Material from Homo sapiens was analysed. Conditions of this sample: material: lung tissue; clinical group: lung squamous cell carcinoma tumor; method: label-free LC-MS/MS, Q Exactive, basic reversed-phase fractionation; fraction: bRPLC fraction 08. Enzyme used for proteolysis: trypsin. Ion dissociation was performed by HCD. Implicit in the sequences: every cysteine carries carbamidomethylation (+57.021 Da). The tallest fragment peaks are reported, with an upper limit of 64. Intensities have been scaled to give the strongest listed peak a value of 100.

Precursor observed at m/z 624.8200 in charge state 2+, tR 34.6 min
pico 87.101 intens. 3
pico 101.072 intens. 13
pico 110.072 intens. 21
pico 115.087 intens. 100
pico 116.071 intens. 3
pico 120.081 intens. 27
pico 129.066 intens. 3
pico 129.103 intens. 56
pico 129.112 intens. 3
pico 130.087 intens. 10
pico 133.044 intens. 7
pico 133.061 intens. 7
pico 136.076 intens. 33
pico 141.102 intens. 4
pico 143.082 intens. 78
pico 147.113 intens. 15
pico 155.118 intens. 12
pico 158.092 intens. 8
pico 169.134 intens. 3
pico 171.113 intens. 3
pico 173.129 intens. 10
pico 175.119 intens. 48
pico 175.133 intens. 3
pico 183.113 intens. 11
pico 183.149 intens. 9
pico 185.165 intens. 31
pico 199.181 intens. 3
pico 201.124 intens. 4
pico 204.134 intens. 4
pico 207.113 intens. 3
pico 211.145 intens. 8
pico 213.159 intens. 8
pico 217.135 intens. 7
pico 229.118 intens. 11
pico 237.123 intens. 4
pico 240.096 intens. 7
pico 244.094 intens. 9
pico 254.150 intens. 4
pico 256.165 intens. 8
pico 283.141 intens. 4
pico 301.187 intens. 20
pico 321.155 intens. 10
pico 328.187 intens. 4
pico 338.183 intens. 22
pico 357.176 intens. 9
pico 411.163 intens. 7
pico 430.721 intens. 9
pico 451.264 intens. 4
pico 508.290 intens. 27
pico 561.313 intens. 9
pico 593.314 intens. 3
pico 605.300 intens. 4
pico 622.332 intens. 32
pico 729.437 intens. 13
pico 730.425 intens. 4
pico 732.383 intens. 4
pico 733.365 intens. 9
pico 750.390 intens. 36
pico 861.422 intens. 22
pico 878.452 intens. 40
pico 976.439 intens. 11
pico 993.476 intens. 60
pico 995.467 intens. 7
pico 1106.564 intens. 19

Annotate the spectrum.
101.072	Imm-Q
115.087	a(1)
136.076	Imm-Y
143.082	b(1)
158.092	y(1)-NH3
171.113	internal GL
175.119	y(1)
201.124	internal ID-CO
229.118	internal ID
244.094	internal DQ
256.165	b(2)
321.155	y(2)-NH3
338.183	y(2)
357.176	internal IDQ
451.264	y(3)
508.290	y(4)
605.300	y(5)-NH3
622.332	y(5)
733.365	y(6)-NH3
750.390	y(6)
861.422	y(7)-NH3
878.452	y(7)
993.476	y(8)
1106.564	y(9)

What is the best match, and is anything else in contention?
[+43.0058]-VIDQQNGLYR, 99%